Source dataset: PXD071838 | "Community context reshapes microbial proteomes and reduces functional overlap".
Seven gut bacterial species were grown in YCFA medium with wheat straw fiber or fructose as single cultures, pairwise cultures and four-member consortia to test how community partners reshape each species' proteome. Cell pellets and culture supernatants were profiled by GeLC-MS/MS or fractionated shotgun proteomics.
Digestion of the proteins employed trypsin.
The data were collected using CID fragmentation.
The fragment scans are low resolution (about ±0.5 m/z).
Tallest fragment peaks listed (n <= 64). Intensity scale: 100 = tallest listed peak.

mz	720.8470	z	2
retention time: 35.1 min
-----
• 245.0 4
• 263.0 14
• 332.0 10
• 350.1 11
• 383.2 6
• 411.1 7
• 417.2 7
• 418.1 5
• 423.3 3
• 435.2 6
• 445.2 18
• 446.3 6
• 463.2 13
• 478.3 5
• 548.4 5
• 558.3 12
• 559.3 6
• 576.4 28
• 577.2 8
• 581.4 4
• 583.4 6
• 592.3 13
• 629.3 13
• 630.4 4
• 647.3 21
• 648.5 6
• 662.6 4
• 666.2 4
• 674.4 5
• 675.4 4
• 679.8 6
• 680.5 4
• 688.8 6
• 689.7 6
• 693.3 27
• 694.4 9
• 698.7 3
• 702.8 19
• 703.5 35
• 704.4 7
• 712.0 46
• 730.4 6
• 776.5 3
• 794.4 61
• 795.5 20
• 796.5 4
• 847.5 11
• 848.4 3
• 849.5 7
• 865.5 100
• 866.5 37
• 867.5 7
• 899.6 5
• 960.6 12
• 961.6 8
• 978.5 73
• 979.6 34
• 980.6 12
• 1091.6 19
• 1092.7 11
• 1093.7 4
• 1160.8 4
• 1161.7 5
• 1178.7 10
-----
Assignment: M[Oxidation]DSILATTNTETK
Chance of being right: 0.99
Chemical formula: C58H101N15O25S | Calculated mass: 1439.6814 Da | Error: -1.3 ppm | Share of listed intensity explained: 78% | Bond coverage: 8 of 12 | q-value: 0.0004 | Organism: Butyrivibrio fibrisolvens
Marked peaks:
mz,ion
245.0,b2-H2O
263.0,b2
332.0,b3-H2O
350.1,b3
435.2,a4
445.2,b4-H2O
446.3,b4-H2O 13C
463.2,b4
478.3,y4
548.4,a5
558.3,b5-H2O
576.4,b5
577.2,b5 13C
592.3,y5
629.3,b6-H2O
630.4,b6-H2O 13C
647.3,b6
648.5,b6 13C
693.3,y6
694.4,y6 13C
712.0,p-H2O 2+
730.4,b7-H2O
776.5,y7-H2O
794.4,y7
795.5,y7 13C
847.5,y8-H2O
849.5,b8
865.5,y8
866.5,y8 13C
960.6,y9-H2O
978.5,y9
979.6,y9 13C
1091.6,y10
1092.7,y10 13C
1161.7,y11-NH3
1178.7,y11